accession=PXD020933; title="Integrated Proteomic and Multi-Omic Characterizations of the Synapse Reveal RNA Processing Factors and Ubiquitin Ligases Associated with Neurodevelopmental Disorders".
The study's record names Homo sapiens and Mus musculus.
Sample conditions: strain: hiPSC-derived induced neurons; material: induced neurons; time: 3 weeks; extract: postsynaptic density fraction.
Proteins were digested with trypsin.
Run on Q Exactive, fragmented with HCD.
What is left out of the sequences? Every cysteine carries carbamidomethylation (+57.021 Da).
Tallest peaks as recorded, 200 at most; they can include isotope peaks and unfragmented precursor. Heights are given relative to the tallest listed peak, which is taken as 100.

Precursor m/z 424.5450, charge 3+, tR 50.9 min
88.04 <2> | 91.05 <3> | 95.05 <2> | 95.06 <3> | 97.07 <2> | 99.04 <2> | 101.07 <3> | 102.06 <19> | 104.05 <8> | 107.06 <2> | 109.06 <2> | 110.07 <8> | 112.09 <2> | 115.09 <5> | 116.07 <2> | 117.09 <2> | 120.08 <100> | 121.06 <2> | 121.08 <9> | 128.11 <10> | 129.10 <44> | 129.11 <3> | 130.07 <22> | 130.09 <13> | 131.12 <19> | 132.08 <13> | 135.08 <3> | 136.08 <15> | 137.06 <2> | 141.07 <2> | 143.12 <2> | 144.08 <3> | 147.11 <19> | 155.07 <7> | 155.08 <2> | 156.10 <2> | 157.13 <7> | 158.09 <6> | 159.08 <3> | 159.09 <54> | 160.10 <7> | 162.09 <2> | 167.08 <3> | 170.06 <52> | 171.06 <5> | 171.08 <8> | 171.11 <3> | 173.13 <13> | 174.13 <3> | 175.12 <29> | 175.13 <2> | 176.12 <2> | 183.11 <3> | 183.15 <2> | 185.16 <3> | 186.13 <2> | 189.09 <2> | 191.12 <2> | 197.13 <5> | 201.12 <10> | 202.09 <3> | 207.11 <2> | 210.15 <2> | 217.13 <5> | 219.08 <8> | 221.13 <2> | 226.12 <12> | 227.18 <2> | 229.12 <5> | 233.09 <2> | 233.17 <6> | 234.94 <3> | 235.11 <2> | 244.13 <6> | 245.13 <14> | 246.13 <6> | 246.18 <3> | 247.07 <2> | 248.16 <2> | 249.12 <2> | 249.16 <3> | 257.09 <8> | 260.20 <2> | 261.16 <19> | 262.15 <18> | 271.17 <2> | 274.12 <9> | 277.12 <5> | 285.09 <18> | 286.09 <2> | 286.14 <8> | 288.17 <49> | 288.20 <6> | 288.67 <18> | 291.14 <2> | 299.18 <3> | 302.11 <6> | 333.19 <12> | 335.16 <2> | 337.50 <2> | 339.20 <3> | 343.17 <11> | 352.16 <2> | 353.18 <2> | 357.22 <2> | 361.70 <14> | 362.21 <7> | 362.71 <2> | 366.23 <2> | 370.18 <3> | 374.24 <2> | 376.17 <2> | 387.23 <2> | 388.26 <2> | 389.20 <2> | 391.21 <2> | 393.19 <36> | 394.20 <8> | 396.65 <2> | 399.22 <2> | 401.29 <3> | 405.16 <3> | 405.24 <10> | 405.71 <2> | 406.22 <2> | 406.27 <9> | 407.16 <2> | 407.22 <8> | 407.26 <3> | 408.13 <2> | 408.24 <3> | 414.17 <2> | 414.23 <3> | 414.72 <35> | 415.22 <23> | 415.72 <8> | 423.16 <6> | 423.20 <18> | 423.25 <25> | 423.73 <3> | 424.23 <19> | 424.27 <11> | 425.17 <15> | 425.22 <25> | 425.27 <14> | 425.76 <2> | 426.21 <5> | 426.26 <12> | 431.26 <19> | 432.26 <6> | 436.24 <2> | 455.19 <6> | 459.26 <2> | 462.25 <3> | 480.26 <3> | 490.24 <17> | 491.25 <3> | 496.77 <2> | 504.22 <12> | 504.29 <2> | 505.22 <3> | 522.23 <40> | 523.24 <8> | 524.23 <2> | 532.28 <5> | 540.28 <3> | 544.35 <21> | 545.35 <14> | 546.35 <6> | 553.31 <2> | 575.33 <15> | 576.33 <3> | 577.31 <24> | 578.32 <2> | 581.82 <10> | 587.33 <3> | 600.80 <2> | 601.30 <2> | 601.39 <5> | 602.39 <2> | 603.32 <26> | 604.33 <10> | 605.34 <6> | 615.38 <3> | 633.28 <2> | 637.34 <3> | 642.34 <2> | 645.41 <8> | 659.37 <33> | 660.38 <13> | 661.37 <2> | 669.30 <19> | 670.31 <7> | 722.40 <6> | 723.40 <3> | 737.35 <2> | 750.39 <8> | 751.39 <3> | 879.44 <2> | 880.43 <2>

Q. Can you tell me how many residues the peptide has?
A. 10 residues long.

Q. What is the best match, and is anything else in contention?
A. ADRFLFEMSR
Conf.: 0.99

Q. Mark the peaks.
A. immonium D 88.04, immonium E 102.06, immonium M 104.05, immonium R-NH3 112.09, immonium F 120.08, immonium F iso1 121.08, y1-NH3+ 158.09, a2+ 159.08, y1+ 175.12, y1+ iso1 176.12, y2-NH3+ 245.13, y2+ 262.15, y5++ 335.16, b3+ 343.17, y3-NH3+ 376.17, y3+ 393.19, y3+ iso1 394.20, a4+ 462.25, b4+ 490.24, b4+ iso1 491.25, y4-H2O+ 504.22, y4+ 522.23, y4+ iso1 523.24, a5+ 575.33, a5+ iso1 576.33, y9++ 600.80, y9++ iso1 601.30, b5+ 603.32, b5+ iso1 604.33, b5+ iso2 605.34, y5+ 669.30, y5+ iso1 670.31, a6+ 722.40, a6+ iso1 723.40, b6+ 750.39, b6+ iso1 751.39, b7+ 879.44

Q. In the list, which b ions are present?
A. b3, b4, b5, b6 and b7.

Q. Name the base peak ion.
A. mz=120.08; ion=immonium F; description=the immonium ion of phenylalanine

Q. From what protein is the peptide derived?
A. Disheveled-associated activator of morphogenesis 1 (DAAM1, Q9Y4D1, Homo sapiens), residues 757 to 766; the same sequence is also encoded elsewhere (other genes: 1).